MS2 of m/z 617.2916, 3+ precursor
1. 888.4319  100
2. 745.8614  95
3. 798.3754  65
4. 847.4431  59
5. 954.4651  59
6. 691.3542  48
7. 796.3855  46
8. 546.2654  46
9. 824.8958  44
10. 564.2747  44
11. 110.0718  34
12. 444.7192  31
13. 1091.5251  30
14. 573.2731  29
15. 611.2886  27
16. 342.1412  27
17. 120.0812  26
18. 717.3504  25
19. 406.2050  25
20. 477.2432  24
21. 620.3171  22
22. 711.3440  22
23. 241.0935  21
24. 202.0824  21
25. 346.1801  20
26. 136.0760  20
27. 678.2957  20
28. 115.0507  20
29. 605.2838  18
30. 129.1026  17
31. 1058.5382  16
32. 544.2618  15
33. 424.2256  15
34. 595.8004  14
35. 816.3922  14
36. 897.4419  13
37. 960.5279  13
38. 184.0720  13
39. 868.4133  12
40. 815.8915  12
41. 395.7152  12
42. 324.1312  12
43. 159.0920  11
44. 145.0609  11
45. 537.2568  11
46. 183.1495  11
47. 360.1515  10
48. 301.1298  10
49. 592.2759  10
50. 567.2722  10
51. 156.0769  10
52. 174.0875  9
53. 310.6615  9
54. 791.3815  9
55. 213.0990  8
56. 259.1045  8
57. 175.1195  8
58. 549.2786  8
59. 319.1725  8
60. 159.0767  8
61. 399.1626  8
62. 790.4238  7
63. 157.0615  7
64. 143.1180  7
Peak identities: 175.1195 = y1 | 319.1725 = y3 | 406.2050 = y4 | 477.2432 = y5 | 564.2747 = y6 | 711.3440 = y7 | 798.3754 = y8 | 897.4419 = y9 | 954.4651 = y10 | 1091.5251 = y11 | 546.2654 = y11^2 | 595.8004 = y12^2 | 717.3504 = y14^2 | 745.8614 = y15^2 | 796.3855 = y16^2 | 824.8958 = y17^2 | 868.4133 = y18^2 | 115.0507 = b2 | 202.0824 = b3 | 259.1045 = b4 | 360.1515 = b5 | 537.2568 = y11-H2O^2 | 815.8915 = y17-H2O^2 | 184.0720 = b3-H2O | 241.0935 = b4-H2O | 342.1412 = b5-H2O | 399.1626 = b6-H2O | 174.0875 = a3 | 611.2886 = precursor-H2O^3 | 145.0609 = internal-GS | 159.0767 = internal-GT | 301.1298 = internal-GGW | 110.0718 = imm H | 120.0812 = imm F | 159.0920 = imm W | 816.3922 = y17-H2O^2+i
Call: GGSGTGGWVHGVSFSASGSR, probability 99%
Calculated mass: 1848.8503 Da
Cleavages seen: 16 of 19
Protein match: Actin-related protein 2/3 complex subunit 1A (ARPC1A, Q92747)
Residues: 199-218
Measured neutral mass: 1848.853 Da

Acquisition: The sample is from Homo sapiens. Sample details: extract: K-GG peptide immunoprecipitation. Tandem mass spectra were obtained by HCD.